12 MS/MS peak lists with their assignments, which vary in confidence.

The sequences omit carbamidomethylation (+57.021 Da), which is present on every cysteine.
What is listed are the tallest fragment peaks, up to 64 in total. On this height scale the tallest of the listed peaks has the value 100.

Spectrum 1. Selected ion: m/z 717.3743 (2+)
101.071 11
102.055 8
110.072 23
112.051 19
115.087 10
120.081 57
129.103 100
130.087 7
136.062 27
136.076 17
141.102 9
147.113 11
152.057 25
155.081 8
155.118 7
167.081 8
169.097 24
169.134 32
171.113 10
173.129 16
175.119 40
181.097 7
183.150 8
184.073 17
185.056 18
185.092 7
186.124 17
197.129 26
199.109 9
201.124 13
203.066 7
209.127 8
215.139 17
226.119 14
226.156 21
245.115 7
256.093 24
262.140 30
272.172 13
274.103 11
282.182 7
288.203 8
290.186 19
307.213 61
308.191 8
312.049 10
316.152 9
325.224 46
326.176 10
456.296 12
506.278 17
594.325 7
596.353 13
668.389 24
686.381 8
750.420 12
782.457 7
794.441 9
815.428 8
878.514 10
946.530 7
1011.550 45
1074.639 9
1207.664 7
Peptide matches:
1. KPVPVEGS[Phospho]LGKKD (99%)
Calculated monoisotopic mass: 1432.7327 Da
Intensity explained: 28%
Organism: Neurospora crassa
Precursor neutral mass: 1432.734 Da
Peak annotations: 102.06 is E immonium, 209.13 is b2-NH3, 226.16 is b2, 245.12 is y2-NH3, 262.14 is y2, 307.21 is b3-H2O, 308.19 is b3-NH3, 325.22 is b3, 506.28 is y10-H3PO4(2+), 668.39 is parent-H3PO4(2+), 686.38 is y7-H3PO4, 815.43 is y8-H3PO4, 946.53 is b10-H3PO4, 1011.55 is y10-H3PO4, 1074.64 is b11-H3PO4, 1207.66 is y12-H3PO4

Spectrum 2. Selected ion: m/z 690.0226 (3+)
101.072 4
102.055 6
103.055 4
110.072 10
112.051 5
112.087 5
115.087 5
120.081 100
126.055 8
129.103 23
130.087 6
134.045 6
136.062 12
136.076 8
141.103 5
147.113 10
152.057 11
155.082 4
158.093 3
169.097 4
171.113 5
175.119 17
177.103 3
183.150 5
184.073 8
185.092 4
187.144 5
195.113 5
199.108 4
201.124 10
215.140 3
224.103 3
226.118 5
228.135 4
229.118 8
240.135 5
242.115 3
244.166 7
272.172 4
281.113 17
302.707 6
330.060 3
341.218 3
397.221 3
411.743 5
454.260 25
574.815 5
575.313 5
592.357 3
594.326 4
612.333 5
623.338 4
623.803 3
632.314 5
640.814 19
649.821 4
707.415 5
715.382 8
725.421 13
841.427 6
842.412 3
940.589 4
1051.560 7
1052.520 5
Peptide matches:
1. SPGSLIGLPPPLGS[Phospho]PQQNTK (90%)
Calculated monoisotopic mass: 2067.0402 Da
Intensity explained: 23%
Organism: Neurospora crassa
Precursor neutral mass: 2067.046 Da
Peak annotations: 101.07 is Q immonium, 129.10 is y1-H2O, 130.09 is y1-NH3, 147.11 is y1, 185.09 is b2, 224.10 is b3-H2O, 242.12 is b3, 574.82 is y11-H3PO4(2+), 575.31 is y11-H3PO4(2+)+i, 594.33 is b7-H2O, 612.33 is b7, 623.34 is y12-H3PO4(2+), 623.80 is y11(2+), 707.42 is b8-H2O, 715.38 is y6, 725.42 is b8, 841.43 is y8-H3PO4, 1051.56 is y10-H3PO4

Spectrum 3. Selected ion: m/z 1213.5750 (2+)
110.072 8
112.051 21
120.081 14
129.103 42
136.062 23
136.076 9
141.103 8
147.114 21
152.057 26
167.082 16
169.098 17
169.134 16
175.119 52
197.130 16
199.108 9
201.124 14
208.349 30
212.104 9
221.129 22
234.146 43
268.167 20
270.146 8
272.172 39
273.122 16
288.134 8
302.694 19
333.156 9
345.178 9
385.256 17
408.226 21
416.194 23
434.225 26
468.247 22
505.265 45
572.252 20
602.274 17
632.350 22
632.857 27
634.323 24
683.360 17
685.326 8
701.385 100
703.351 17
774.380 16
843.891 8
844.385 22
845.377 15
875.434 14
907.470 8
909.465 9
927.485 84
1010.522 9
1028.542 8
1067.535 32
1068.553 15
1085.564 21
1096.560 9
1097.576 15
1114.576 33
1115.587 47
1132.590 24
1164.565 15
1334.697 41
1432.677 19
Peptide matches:
1. TFGGASSLATTPAVGT[Phospho]PEPVAAESK (80%)
Precursor neutral mass: 2425.135 Da
Peak annotations: 120.08 is F immonium, 129.10 is y1-H2O, 141.10 is int(PA-CO), 147.11 is y1, 169.10 is int(PA), 169.13 is int(PV-CO), 197.13 is int(PV), 199.11 is int(TP), 201.12 is int(SL), 221.13 is a2, 234.15 is y2, 268.17 is int(PAV), 270.15 is int(TPA), 273.12 is int(GGAS), 288.13 is b3-H2O, 333.16 is int(FGGA), 345.18 is y3-H2O, 416.19 is b5-H2O, 434.23 is y4, 468.25 is int(PVAAE), 505.27 is y5, 701.39 is y7, 703.35 is b8-H2O, 774.38 is b9-H2O, 875.43 is b10-H2O, 909.47 is y9-H2O, 927.49 is y9, 1010.52 is y10-H3PO4, 1067.54 is y11-H3PO4, 1334.70 is y14-H3PO4, 1432.68 is y14

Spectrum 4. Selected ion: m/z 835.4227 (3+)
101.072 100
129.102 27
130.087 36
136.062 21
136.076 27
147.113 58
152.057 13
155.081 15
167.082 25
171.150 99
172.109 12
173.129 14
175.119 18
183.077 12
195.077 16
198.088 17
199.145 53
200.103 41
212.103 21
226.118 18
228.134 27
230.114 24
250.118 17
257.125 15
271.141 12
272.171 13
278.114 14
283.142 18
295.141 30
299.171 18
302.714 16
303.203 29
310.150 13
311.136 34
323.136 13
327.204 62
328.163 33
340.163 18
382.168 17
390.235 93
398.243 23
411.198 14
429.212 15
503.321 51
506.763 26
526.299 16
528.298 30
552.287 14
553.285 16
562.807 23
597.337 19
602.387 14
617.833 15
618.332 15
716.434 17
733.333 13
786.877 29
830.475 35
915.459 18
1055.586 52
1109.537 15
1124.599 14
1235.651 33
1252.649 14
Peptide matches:
1. VVQAQATQQTVQS[Phospho]PQNNVISGVK (98%)
Calculated monoisotopic mass: 2503.2432 Da
Intensity explained: 65%
Organism: Neurospora crassa
Precursor neutral mass: 2503.246 Da
Peak annotations: 101.07 is Q immonium, 129.10 is y1-H2O, 130.09 is y1-NH3, 147.11 is y1, 171.15 is a2, 172.11 is int(QA-CO), 199.15 is b2, 200.10 is int(QA), 212.10 is int(TQ-H2O), 226.12 is int(PQ), 228.13 is int(VQ), 230.11 is int(TQ), 257.13 is int(QQ), 271.14 is int(AQA), 299.17 is int(VQA), 303.20 is y3, 327.20 is b3, 328.16 is int(QAQ), 340.16 is int(PQN), 390.24 is y4, 398.24 is b4, 429.21 is int(QATQ), 503.32 is y5, 526.30 is b5, 528.30 is y10(2+), 562.81 is y11-H3PO4(2+), 597.34 is b6, 602.39 is y6, 716.43 is y7, 830.48 is y8, 1055.59 is y10, 1124.60 is y11-H3PO4

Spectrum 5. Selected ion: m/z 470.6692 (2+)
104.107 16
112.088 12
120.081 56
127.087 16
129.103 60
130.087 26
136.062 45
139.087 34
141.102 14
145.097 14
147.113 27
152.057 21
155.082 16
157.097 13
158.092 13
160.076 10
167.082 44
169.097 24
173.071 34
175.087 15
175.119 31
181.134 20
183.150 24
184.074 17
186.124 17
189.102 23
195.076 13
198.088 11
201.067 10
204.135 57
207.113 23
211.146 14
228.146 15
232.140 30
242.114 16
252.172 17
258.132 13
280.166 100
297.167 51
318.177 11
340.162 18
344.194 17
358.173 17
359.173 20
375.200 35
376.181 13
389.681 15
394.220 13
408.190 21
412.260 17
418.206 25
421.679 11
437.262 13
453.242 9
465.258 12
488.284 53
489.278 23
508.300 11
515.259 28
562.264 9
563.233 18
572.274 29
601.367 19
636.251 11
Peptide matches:
1. S[Phospho]FSMGM[Oxidation]GK (65%)
2. SFS[Phospho]MGM[Oxidation]GK (20%)
The site of the modification is ambiguous.
Organism: Neurospora crassa
Precursor neutral mass: 939.324 Da
Peak annotations (first sequence): 120.08 is F immonium, 129.10 is y1-H2O, 130.09 is y1-NH3, 147.11 is y1, 186.12 is y2-H2O, 204.14 is y2, 344.19 is y4-CH4SO, 408.19 is y4, 421.68 is parent-H3PO4(2+), 562.26 is y6-CH4SO

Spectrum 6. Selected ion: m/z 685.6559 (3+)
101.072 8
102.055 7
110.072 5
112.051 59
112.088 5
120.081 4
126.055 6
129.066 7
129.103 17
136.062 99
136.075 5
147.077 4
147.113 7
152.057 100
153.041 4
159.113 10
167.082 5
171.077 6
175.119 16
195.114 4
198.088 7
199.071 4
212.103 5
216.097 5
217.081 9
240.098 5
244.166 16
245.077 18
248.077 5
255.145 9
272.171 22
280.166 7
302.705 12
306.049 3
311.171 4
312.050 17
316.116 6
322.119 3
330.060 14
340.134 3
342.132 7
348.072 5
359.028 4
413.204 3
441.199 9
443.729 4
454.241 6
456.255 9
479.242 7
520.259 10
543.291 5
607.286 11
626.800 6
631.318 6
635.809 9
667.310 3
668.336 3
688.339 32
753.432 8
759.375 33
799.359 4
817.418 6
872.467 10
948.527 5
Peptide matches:
1. QSINS[Phospho]TSKEQLAGGSTNPR (45%)
2. QSINSTS[Phospho]KEQLAGGSTNPR (25%)
3. QSINST[Phospho]SKEQLAGGSTNPR (20%)
The site of the modification is ambiguous.
Organism: Neurospora crassa
Precursor neutral mass: 2053.946 Da
Peak annotations (first sequence): 101.07 is a1, 102.06 is E immonium, 112.09 is R-NH3 immonium, 175.12 is y1, 198.09 is b2-H2O, 199.07 is b2-NH3, 216.10 is b2, 255.15 is y2-NH3, 272.17 is y2, 311.17 is b3-H2O, 479.24 is b9-H3PO4(2+), 631.32 is y6, 688.34 is y7, 759.38 is y8, 872.47 is y9

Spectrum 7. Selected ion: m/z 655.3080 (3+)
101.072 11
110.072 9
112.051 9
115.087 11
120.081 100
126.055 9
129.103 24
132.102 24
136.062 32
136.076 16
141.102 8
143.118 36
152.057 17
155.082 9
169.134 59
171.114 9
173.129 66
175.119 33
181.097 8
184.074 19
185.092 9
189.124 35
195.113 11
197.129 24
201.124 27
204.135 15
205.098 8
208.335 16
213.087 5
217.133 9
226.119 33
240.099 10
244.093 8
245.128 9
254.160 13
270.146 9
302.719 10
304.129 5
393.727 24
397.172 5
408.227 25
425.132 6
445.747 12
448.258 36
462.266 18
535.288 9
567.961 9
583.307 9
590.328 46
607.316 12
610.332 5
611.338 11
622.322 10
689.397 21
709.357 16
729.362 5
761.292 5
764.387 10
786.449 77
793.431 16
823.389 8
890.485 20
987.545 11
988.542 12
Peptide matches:
1. ISSFVT[Phospho]PTDLNSSSPFGK (65%)
2. ISSFVTPT[Phospho]DLNSSSPFGK (10%)
3. ISS[Phospho]FVTPTDLNSSSPFGK (10%)
The site of the modification is ambiguous.
Organism: Neurospora crassa
Precursor neutral mass: 1962.902 Da
Peak annotations (first sequence): 120.08 is F immonium, 129.10 is y1-H2O, 173.13 is a2, 201.12 is b2, 204.14 is y2, 270.15 is b3-H2O, 448.26 is y4, 535.29 is y5, 622.32 is y6, 709.36 is y7, 823.39 is y8

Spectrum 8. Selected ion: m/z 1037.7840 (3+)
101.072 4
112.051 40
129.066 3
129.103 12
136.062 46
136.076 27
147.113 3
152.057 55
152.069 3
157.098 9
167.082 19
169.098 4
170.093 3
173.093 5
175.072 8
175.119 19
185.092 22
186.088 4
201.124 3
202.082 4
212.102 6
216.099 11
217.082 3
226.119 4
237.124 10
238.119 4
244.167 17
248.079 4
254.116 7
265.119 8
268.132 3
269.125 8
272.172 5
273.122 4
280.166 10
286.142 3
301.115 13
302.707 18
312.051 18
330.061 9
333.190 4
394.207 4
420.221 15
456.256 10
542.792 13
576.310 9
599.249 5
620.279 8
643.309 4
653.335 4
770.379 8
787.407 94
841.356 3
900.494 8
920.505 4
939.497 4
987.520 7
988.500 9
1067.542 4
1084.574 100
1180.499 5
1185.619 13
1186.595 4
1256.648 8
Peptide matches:
1. SSGS[Phospho]PSNNQNSNGQSQSNATPSLPNGVSGTR (60%)
2. SSGSPSNNQNSNGQSQS[Phospho]NATPSLPNGVSGTR (5%)
3. SSGSPSNNQNSNGQS[Phospho]QSNATPSLPNGVSGTR (5%)
4. SSGSPS[Phospho]NNQNSNGQSQSNATPSLPNGVSGTR (5%)
The site of the modification is ambiguous.
Precursor neutral mass: 3110.330 Da
Peak annotations (first sequence): 101.07 is Q immonium, 129.10 is int(GV-CO), 157.10 is int(GV), 167.08 is int(PS-H2O), 173.09 is int(AT), 175.07 is b2, 175.12 is y1, 185.09 is int(PS), 186.09 is int(GQ), 201.12 is int(SL), 202.08 is int(SN), 212.10 is int(PN), 216.10 is int(QS), 268.13 is int(TPS-H2O), 269.13 is int(PNG), 273.12 is int(GQS), 286.14 is int(TPS), 301.12 is b4-H3PO4, 333.19 is y3, 394.21 is y8(2+), 420.22 is y4, 542.79 is y11(2+), 576.31 is y6, 599.25 is b7-H3PO4, 770.38 is y8-NH3, 787.41 is y8, 900.49 is y9, 987.52 is y10, 1067.54 is y11-NH3, 1084.57 is y11, 1185.62 is y12, 1256.65 is y13

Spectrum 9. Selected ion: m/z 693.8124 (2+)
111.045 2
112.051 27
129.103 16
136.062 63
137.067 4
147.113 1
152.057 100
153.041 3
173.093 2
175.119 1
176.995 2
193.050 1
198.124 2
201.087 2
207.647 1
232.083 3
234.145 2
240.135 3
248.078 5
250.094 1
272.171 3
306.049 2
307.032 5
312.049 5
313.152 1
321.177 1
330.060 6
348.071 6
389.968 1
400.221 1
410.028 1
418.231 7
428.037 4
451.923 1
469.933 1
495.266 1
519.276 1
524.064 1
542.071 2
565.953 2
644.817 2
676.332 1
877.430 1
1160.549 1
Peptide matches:
1. KS[Phospho]DVSEAATPSSK (85%)
Calculated monoisotopic mass: 1385.6076 Da
Intensity explained: 13%
Organism: Neurospora crassa
Precursor neutral mass: 1385.610 Da
Peak annotations: 129.10 is y1-H2O, 147.11 is y1, 198.12 is b2-H3PO4, 234.15 is y2, 313.15 is b3-H3PO4, 321.18 is y3, 400.22 is y4-H2O, 418.23 is y4, 519.28 is y5, 644.82 is parent-H3PO4(2+), 877.43 is y9, 1160.55 is y12-H3PO4

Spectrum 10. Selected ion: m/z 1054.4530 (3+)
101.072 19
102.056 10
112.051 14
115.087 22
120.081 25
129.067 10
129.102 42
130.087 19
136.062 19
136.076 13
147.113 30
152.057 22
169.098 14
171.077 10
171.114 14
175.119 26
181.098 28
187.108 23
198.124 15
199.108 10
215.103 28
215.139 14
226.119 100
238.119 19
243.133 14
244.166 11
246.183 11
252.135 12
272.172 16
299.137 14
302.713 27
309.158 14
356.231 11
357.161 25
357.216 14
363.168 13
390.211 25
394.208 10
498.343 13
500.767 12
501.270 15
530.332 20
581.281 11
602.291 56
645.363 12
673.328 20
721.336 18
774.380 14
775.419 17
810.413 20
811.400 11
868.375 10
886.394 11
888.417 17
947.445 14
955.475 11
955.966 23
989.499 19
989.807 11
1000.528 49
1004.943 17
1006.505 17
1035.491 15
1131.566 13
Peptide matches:
1. DVS[Phospho]TQPQVSPAEEQSFSQTFNTAPDNTR (25%)
2. DVSTQPQVS[Phospho]PAEEQSFSQTFNTAPDNTR (25%)
3. DVST[Phospho]QPQVSPAEEQSFSQTFNTAPDNTR (20%)
4. DVSTQPQVSPAEEQSFS[Phospho]QTFNTAPDNTR (10%)
The site of the modification is ambiguous.
Precursor neutral mass: 3160.337 Da
Peak annotations (first sequence): 101.07 is Q immonium, 102.06 is E immonium, 120.08 is F immonium, 175.12 is y1, 187.11 is a2, 215.10 is b2, 363.17 is int(QSF), 390.21 is y3, 602.29 is y5, 673.33 is y6, 774.38 is y7, 888.42 is y8, 1035.49 is y9

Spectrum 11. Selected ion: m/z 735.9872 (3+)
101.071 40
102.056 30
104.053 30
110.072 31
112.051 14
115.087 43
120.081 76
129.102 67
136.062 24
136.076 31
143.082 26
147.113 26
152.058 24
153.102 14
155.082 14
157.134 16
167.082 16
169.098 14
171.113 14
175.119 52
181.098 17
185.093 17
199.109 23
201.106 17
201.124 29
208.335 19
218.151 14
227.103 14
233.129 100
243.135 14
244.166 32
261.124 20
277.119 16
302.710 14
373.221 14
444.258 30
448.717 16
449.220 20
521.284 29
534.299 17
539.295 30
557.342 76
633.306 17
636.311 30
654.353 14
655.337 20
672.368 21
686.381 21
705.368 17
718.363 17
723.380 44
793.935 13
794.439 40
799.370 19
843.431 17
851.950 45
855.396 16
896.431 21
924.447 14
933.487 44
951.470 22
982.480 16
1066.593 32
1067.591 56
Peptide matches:
1. SSQPT[Phospho]PTAEEFPMPSPAHSK (30%)
2. S[Phospho]SQPTPTAEEFPMPSPAHSK (10%)
3. SS[Phospho]QPTPTAEEFPMPSPAHSK (10%)
4. SSQPTPT[Phospho]AEEFPMPSPAHSK (5%)
The site of the modification is ambiguous.
Precursor neutral mass: 2204.940 Da
Peak annotations (first sequence): 101.07 is Q immonium, 102.06 is E immonium, 104.05 is M immonium, 110.07 is H immonium, 120.08 is F immonium, 129.10 is y1-H2O, 147.11 is y1, 521.28 is y5-H2O, 539.30 is y5, 705.37 is y7-H2O, 723.38 is y7, 951.47 is y9

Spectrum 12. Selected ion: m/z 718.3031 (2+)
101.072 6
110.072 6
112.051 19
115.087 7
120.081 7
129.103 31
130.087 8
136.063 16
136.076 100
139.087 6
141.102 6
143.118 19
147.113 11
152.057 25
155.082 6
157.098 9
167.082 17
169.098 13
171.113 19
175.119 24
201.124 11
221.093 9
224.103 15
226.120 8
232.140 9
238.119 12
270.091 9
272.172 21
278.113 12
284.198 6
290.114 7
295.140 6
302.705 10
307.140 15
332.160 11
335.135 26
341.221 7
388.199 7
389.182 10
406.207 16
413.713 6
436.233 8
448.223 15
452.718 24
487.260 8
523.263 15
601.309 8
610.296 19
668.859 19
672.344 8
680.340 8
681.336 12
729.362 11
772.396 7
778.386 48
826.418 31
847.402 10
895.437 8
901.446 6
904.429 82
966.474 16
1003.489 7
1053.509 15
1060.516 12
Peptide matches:
1. GGYGVGS[Phospho]PASSGFGR (99%)
Calculated monoisotopic mass: 1434.5929 Da
Intensity explained: 51%
Organism: Neurospora crassa
Precursor neutral mass: 1434.592 Da
Peak annotations: 120.08 is F immonium, 129.10 is int(GV-CO), 136.08 is Y immonium, 141.10 is int(PA-CO), 157.10 is int(GV), 169.10 is int(PA), 175.12 is y1, 221.09 is int(GY), 232.14 is y2, 278.11 is b3, 307.14 is a4, 335.14 is b4, 436.23 is y4, 452.72 is y10-H3PO4(2+), 523.26 is y5, 610.30 is y6, 681.34 is y7, 778.39 is y8, 847.40 is y9-H3PO4, 904.43 is y10-H3PO4, 1003.49 is y11-H3PO4, 1060.52 is y12-H3PO4

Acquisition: Taxonomy: Neurospora crassa. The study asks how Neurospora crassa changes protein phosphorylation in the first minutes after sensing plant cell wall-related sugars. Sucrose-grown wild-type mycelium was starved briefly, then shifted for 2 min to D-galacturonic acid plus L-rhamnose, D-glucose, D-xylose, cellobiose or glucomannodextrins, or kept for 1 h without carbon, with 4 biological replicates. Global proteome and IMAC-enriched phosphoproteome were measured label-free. Protein cleavage by trypsin. MS/MS acquired on Q Exactive.